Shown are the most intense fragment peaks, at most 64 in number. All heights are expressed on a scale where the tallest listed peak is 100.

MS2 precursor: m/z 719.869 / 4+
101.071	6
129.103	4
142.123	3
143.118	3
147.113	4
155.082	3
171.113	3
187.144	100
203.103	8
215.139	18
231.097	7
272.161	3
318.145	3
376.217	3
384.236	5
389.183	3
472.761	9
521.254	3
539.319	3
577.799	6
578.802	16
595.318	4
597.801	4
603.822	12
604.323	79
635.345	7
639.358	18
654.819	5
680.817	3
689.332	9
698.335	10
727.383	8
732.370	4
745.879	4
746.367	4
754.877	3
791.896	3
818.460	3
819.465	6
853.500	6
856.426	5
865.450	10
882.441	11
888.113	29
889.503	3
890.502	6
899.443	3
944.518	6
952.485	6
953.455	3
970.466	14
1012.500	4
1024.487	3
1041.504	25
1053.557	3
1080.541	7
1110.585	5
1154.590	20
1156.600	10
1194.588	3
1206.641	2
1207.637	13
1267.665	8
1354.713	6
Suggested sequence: TIGAVRPSAPESQNNSLLANEGMYTKK
P(correct): 0.99
Chemical formula: C122H202N36O42S; Protein match: beta-N-acetylhexosaminidase (Amuc_1032, B2UQX3); Species: Akkermansia muciniphila; Precursor neutral mass: 2875.447 Da
Interpreted peaks: 101.071 immonium Q, 129.103 y1-H2O, 143.118 internal-IG-CO, 147.113 y1, 171.113 internal-IG, 187.144 a2, 215.139 b2, 272.161 b3, 384.236 internal-GAVR, 521.254 y9²⁺, 539.319 y4, 577.799 y10²⁺, 727.383 y6, 791.896 y14²⁺, 856.426 y7, 888.113 y25³⁺, 899.443 y16²⁺, 970.466 y8, 1012.500 y18²⁺, 1024.487 y9-NH3, 1041.504 y9, 1154.590 y10, 1267.665 y11, 1354.713 y12
Likely co-fragmented peptide: TEPGYATELVTQK, charge 2, m/z 718.87; its peaks: 231.097 b2, 376.217 y3, 818.460 y7, 889.503 y8, 1206.641 y11

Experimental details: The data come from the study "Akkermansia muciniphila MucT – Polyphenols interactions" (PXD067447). Source species: Akkermansia muciniphila ATCC BAA-835. The sample: strain: MucT (ATCC BAA-835); material: cells; medium: basal medium; treatment: vehicle control; time: 21 h. enzyme=trypsin. Precursors were fragmented using HCD; instrument: Orbitrap Exploris 480.